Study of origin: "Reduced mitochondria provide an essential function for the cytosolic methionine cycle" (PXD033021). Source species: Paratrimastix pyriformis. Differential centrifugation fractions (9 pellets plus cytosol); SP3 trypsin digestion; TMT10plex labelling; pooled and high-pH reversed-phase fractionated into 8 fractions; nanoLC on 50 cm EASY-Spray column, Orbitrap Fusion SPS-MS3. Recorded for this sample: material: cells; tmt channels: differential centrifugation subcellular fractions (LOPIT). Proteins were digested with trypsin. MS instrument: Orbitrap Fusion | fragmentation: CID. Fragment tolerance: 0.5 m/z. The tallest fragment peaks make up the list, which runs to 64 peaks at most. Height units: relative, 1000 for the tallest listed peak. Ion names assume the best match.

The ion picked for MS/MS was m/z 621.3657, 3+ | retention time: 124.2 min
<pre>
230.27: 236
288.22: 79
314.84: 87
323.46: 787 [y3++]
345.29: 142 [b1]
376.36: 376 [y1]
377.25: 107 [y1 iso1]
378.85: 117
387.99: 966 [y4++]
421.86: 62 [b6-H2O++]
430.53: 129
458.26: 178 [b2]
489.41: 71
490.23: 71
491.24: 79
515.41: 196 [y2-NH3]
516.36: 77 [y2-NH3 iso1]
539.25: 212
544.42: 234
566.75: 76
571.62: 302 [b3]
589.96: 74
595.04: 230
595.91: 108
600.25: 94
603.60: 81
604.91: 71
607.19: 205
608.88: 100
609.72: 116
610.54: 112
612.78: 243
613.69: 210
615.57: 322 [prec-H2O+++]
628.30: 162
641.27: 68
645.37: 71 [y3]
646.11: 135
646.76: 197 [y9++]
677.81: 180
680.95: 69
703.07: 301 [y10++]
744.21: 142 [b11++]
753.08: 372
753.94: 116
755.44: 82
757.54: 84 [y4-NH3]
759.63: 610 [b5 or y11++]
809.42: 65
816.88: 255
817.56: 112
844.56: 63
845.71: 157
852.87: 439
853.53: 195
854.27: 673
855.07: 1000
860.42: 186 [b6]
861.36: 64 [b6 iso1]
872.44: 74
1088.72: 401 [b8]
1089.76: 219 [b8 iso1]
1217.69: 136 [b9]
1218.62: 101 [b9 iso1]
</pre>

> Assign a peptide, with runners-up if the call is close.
{"(+229.16)-DIIGMTLDEIRK(+229.16)": "confident, 99%"}

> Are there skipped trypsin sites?
1 in total, after R11.

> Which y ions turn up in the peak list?
y1, y3, y4, y9 and y10.